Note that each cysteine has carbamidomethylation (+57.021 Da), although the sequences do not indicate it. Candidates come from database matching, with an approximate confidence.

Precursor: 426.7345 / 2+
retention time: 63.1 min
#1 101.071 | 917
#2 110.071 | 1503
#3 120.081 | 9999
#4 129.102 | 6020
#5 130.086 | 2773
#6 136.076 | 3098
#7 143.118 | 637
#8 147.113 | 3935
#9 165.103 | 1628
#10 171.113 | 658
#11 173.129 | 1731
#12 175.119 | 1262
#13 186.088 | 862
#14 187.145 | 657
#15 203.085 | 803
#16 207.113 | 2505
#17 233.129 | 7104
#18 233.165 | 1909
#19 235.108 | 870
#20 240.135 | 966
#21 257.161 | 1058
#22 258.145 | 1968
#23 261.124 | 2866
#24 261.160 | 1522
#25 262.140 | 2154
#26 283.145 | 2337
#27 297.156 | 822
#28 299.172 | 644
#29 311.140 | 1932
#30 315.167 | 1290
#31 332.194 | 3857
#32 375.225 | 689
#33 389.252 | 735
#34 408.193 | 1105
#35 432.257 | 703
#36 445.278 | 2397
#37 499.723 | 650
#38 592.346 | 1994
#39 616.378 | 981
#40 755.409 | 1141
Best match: PYFLGQK
How sure: confident
Alternatives: -
Modifications: none | Precursor mass error: +0.4 ppm | Explained intensity: 77% | Measured neutral mass: 851.454 Da | Order not shown by the fragments: G5-Q6
Interpreted peaks:
101.071: Imm-Q
120.081: Imm-F
129.102: y1-H2O
130.086: y1-NH3
136.076: Imm-Y
143.118: LG-CO internal
147.113: y1
171.113: LG internal
186.088: GQ internal
233.129: a2
233.165: FL-CO internal
257.161: y2-H2O
258.145: y2-NH3
261.124: b2
261.160: FL internal
283.145: YF-CO internal
299.172: LGQ internal
311.140: YF internal
315.167: y3-NH3
332.194: y3
408.193: b3
445.278: y4
592.346: y5
755.409: y6

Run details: The sample analysed here came from Fusobacterium nucleatum subsp. nucleatum ATCC 23726. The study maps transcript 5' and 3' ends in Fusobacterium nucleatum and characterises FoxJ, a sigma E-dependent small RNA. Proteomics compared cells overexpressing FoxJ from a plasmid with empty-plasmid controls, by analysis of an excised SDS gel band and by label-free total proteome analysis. Sample conditions: strain: ATCC 23726; material: cells; genome: NZ_CP028109.1. Protease: trypsin. Peptides were fragmented with HCD and the spectra were recorded on Orbitrap Fusion.